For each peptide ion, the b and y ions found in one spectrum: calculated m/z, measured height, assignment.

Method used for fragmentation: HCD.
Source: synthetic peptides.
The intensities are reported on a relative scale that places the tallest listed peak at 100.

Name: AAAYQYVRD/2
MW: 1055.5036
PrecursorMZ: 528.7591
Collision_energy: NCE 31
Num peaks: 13
143.0815 77 b2+
214.1186 52 b3+
290.1459 25 y2+
340.6718 3 y5++
377.1819 3 b4+
389.2143 18 y3+
422.2034 10 y6++
457.7220 2 y7++
552.2776 83 y4+
680.3362 100 y5+
843.3995 72 y6+
914.4366 71 y7+
985.4738 8 y8+

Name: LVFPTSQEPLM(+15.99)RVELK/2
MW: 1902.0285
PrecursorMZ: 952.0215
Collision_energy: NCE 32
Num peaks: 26
147.1128 11 y1+
213.1598 62 b2+
260.1969 20 y2+
360.2282 8 b3+
389.2395 5 y3+
457.2809 1 b4+
488.3079 3 y4+
644.4090 7 y5+
673.3608 9 y11++
708.3712 2 b12++
723.8847 5 y12++
772.4111 100 y13++
791.4444 3 y6+
845.9453 60 y14++
895.4795 3 y15++
902.4618 4 b8+
1001.5812 33 y8+
1112.5986 2 b10+
1130.6238 9 y9+
1258.6824 6 y10+
1345.7144 7 y11+
1415.7351 2 b12+
1446.7621 8 y12+
1543.8148 25 y13+
1643.8462 2 b14+
1690.8833 2 y14+

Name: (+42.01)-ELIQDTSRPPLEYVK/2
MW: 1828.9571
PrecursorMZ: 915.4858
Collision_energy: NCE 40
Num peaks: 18
147.1128 37 y1+
246.1812 21 y2+
285.1445 100 b2+
398.2286 16 b3+
409.2445 18 y3+
538.2871 5 y4+
595.3324 2 y10++
748.4240 5 y6+
845.4767 28 y7+
985.4949 18 b8+
1001.5778 4 y8+
1088.6099 6 y9+
1189.6576 23 y10+
1292.6844 5 b11+
1304.6844 24 y11+
1421.7271 20 b12+
1432.7430 21 y12+
1545.8271 6 y13+

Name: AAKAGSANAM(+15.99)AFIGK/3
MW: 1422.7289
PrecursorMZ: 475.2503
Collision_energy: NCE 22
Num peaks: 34
143.0815 10 b2+
147.1128 6 y1+
204.1343 53 y2+
268.1656 2 y5++
271.1765 3 b3+
279.1557 3 b7++
317.2183 24 y3+
336.1772 32 b8++
341.6833 15 y6++
342.2136 2 b4+
371.6957 27 b9++
377.2018 42 y7++
434.2233 15 y8++
445.2134 15 b10++
464.2867 36 y4+
469.7419 2 y9++
480.7320 9 b11++
486.2671 10 b6+
513.2579 1 y10++
535.3239 100 y5+
554.2662 9 b12++
557.3042 31 b7+
577.2872 3 y12++
610.8082 3 b13++
641.3347 29 y13++
671.3471 41 b8+
676.8532 9 y14++
682.3593 57 y6+
742.3842 17 b9+
753.3964 36 y7+
867.4393 9 y8+
889.4196 2 b10+
960.4567 3 b11+
1107.5251 3 b12+

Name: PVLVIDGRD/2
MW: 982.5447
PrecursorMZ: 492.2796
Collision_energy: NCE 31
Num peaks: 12
197.1284 63 b2+
310.2125 36 b3+
347.1674 28 y3+
394.2191 1 y7++
409.2809 9 b4+
462.1943 13 y4+
522.3650 1 b5+
575.2784 37 y5+
637.3920 1 b6+
674.3468 46 y6+
787.4308 100 y7+
886.4993 18 y8+

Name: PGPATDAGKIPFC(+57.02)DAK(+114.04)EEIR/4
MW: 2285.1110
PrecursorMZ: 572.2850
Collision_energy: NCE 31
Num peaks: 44
155.0815 29 b2+
175.1190 17 y1+
252.1343 4 b3+
288.2030 29 y2+
323.1714 16 b4+
394.7167 16 y5++
398.2034 5 b9++
417.2456 22 y3+
424.2191 5 b5+
430.2352 18 y6++
454.7455 23 b10++
460.2188 5 y10+++
487.7487 2 y7++
539.2460 31 b6+
546.2882 72 y4+
567.7640 10 y8++
576.8060 12 b12++
580.9506 3 b16+++
583.2980 10 y14+++
610.2831 8 b7+
641.2982 9 y9++
655.3229 4 y16+++
656.8214 4 b13++
667.3046 11 b8+
689.8246 100 y10++
711.3529 19 y18+++
714.3348 21 b14++
730.3600 9 y19+++
746.3666 13 y11++
749.8534 8 b15++
788.4261 32 y5+
795.3995 29 b9+
810.4141 3 y12++
838.9249 11 y13++
859.4632 14 y6+
874.4434 10 y14++
908.4836 14 b10+
931.9569 9 y15++
974.4902 17 y7+
982.4807 12 y16++
1017.9993 8 y17++
1134.5208 16 y8+
1281.5892 3 y9+
1378.6420 11 y10+

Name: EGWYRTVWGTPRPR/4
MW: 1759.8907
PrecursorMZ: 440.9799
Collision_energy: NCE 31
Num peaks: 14
175.1190 10 y1+
263.1664 5 y4++
272.1717 5 y2+
313.6903 2 y5++
342.2010 17 y6++
409.2353 33 y10+++
435.2407 100 y7++
463.5897 68 y11+++
484.7749 10 y8++
525.3256 4 y4+
525.6161 18 y12+++
535.2987 9 y9++
544.6233 18 y13+++
683.3947 3 y6+

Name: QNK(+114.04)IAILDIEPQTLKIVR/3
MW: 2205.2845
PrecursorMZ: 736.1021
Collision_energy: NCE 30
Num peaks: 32
175.1190 8 y1+
243.1088 2 b2+
274.1874 3 y2+
387.2714 5 y3+
391.7296 2 b6++
429.2820 3 y7++
477.8084 79 y8++
485.2467 5 b3+
505.7851 4 b8++
515.3664 8 y4+
542.3297 5 y9++
598.3307 2 b4+
598.8717 8 y10++
628.4504 7 y5+
656.3852 14 y11++
669.3679 2 b5+
712.9272 24 y12++
729.4981 13 y6+
769.4692 14 y13++
782.4519 4 b6+
804.9878 27 y14++
857.5567 7 y7+
861.5298 12 y15++
895.5359 2 b7+
954.6095 100 y8+
982.5988 4 y16++
1010.5629 6 b8+
1083.6521 21 y9+
1196.7361 4 y10+
1252.6896 2 b10+
1311.7631 7 y11+
1424.8472 3 y12+

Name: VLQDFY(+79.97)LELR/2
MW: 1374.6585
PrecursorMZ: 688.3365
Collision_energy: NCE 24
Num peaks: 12
175.1190 38 y1+
213.1598 72 b2+
288.2030 10 y2+
341.2183 20 b3+
456.2453 15 b4+
530.3297 18 y4+
582.2603 100 y8++
638.8023 38 y9++
773.3593 16 y5+
920.4277 43 y6+
1035.4547 97 y7+
1163.5133 17 y8+

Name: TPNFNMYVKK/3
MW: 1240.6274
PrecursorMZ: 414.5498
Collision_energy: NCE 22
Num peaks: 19
147.1128 9 y1+
187.6417 1 y3++
199.1077 10 b2+
269.1734 7 y4++
275.2078 8 y2+
313.1506 2 b3+
334.6936 4 y5++
374.2762 23 y3+
391.7151 2 y6++
460.2191 7 b4+
465.2493 9 y7++
522.2708 45 y8++
537.3395 32 y4+
570.7972 100 y9++
574.2620 27 b5+
668.3800 7 y5+
705.3025 12 b6+
782.4229 5 y6+
929.4913 4 y7+